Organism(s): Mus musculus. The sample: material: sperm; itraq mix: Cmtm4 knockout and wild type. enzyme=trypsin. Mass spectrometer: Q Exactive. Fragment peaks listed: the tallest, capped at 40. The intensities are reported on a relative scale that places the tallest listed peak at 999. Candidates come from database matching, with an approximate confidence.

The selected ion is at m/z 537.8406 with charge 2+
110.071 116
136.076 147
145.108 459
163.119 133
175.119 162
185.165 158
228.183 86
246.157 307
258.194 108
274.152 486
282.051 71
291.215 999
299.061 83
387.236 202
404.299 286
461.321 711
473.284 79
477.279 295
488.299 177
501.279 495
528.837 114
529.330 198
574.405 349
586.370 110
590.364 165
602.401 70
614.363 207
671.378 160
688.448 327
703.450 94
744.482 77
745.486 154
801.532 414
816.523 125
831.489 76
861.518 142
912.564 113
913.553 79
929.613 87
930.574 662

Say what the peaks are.
y1 (291.215) | y2 (404.299) | y3 (461.321) | y4 (574.405) | y5 (688.448) | y6 (801.532) | b1 (274.152) | b2 (387.236) | b3 (501.279) | b4 (614.363) | b5 (671.378) | a1 (246.157) | a3 (473.284) | a4 (586.370) | precursor-H2O++ (528.837) | precursor-NH3++ (529.330) | cleaved tag (145.108)

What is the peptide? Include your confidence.
[iTRAQ4plex]-ELNLGLK[iTRAQ4plex]
Probability: 99%

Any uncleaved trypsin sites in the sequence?
Zero.

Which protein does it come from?
Dynein axonemal heavy chain 17 (Dnah17, Q69Z23), residues 4270 to 4276.